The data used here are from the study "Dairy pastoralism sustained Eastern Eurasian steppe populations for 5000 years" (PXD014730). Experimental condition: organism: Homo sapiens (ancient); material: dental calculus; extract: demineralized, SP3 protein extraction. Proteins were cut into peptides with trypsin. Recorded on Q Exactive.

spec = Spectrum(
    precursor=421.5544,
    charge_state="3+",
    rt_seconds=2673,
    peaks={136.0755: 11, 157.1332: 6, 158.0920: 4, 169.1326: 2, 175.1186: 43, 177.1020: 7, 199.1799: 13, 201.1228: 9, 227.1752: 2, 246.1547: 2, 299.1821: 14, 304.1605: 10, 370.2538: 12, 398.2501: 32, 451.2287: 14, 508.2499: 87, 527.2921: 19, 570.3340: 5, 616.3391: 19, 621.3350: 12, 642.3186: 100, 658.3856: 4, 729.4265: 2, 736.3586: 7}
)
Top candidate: RAAVEDLGFER
Probability correct: 0.99
Calculated monoisotopic mass: 1261.6415 Da; Precursor mass error: -0.1 ppm; Bonds covered: 8 of 10; Order not fixed by the main ion series: R1-A3
Peak annotations: b6 at 642.32, y4 at 508.25, y1 at 175.12, b4 at 398.25, b5 at 527.29, y3 at 451.23, b3 at 299.18, a4 at 370.25, y5 at 621.34, y2 at 304.16, y6 at 736.36, y1-NH3 at 158.09